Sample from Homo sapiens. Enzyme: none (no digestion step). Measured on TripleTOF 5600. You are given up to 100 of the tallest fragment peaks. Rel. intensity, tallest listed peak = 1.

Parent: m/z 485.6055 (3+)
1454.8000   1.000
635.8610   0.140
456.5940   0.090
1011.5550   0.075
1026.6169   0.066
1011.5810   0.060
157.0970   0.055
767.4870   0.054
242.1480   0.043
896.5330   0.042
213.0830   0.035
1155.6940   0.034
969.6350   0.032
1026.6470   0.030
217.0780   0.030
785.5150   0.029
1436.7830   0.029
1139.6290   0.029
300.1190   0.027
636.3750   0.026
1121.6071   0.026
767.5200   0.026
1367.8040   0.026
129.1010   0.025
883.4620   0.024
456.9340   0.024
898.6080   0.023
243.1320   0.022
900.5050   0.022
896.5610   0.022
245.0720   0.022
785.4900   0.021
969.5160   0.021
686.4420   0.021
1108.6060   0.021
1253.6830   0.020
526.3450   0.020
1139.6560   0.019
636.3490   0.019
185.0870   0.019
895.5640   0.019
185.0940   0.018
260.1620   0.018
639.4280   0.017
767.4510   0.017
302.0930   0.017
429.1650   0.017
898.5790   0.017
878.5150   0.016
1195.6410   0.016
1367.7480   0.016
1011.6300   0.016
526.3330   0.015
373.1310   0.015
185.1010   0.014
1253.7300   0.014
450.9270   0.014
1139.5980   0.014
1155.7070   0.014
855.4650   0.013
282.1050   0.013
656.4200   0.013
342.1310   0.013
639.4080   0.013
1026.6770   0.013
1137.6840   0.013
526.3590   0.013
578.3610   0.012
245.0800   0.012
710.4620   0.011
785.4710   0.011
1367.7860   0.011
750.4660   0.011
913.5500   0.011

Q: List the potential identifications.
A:
- SPDEGALVRAAKQL (99%)

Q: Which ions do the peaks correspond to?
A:
1454.8000 p
635.8610 y12^2
456.5940 y13^3
157.0970 a2
1155.6940 y11
969.6350 y9
1026.6470 y10
300.1190 b3
243.1320 y2-17
785.4900 y7
686.4420 y6
1253.6830 y12-17
185.0940 b2
260.1620 y2
429.1650 b4
898.5790 y8
1195.6410 b12
1367.7480 y13
282.1050 b3-18
1137.6840 y11-18